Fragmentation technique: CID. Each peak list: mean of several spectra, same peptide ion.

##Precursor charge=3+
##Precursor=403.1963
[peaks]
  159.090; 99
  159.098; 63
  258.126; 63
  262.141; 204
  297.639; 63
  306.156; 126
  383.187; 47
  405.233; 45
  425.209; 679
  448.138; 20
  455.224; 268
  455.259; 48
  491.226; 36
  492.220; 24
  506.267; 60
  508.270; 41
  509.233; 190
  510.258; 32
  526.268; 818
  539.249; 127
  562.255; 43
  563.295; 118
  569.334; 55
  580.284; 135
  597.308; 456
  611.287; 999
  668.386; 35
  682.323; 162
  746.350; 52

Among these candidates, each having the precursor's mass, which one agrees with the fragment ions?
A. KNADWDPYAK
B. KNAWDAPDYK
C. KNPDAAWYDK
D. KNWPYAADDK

KNPDAAWYDK, labeled C.

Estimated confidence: 0.99
Ion assignments: 159.090 (imm(W)), 258.126 (int(AW)), 262.141 (y(2)), 297.639 (y(4)-NH3++), 306.156 (y(4)++), 383.187 (b(7)-H2O++), 425.209 (y(3)), 455.224 (b(4)), 508.270 (b(5)-H2O), 509.233 (b(5)-NH3), 526.268 (b(5)), 580.284 (b(6)-NH3), 597.308 (b(6)), 611.287 (y(4)), 682.323 (y(5))